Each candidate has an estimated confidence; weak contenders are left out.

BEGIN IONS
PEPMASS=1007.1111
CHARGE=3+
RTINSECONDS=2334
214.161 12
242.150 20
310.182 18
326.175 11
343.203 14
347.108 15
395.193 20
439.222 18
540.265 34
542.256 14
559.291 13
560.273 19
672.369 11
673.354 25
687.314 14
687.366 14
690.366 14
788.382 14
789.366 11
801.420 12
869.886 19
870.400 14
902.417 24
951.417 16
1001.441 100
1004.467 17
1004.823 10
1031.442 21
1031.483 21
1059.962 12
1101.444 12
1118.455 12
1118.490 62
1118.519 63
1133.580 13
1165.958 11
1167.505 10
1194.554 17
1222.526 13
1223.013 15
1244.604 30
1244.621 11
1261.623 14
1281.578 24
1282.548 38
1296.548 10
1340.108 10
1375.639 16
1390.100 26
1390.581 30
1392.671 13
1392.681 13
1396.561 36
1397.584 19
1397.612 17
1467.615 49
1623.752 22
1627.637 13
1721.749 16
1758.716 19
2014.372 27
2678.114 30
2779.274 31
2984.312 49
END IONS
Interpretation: QLTSFIEKGQEMC[+57.0215]ADYSENTFTEYK
Match probability: 99%
Chemical formula: C131H195N31O47S2 | Precursor mass error: -4.9 ppm | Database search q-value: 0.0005 | Protein: Vitamin D-binding protein (Gc, P21614) | Position in protein: 395-419 | Protein's organism: Mus musculus | Residues whose order the peaks leave open: Q1-L2, S4-E11, T20-F21, Y24-K25
Peak labels:
y2 +YK	310.182
y3 +E	439.222
y4 +T	540.265
y6 +TF	788.382
y7 +N	902.417
y8 +E	1031.483
y9 +S	1118.490
y10 +Y	1281.578
y12 +AD	1467.615
y13 +C[+57.0215]	1627.637
y14 +M	1758.716
b2 +QL	242.150
b3 +T	343.203
b11	1261.623
b12 +M	1392.681
b14 +C[+57.0215]A	1623.752
b15^2 +D	869.886
b16^2 +Y	951.417
b3-NH3	326.175
b5-H2O	559.291
b5-NH3	560.273
b6-H2O	672.369
b6-NH3	673.354
b7-H2O	801.420
b11-NH3	1244.621
b12-NH3	1375.639
b15-NH3	1721.749
b22-NH3^2	1282.548
precursor-NH3^3	1001.441

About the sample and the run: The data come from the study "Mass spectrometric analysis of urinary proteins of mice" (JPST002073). The biological source of the sample is Mus musculus. Mouse urinary proteins analysed by semiquantitative LC-MS/MS on a TripleTOF 5600. The peptides result from digestion with trypsin. The instrument used was TripleTOF 5600.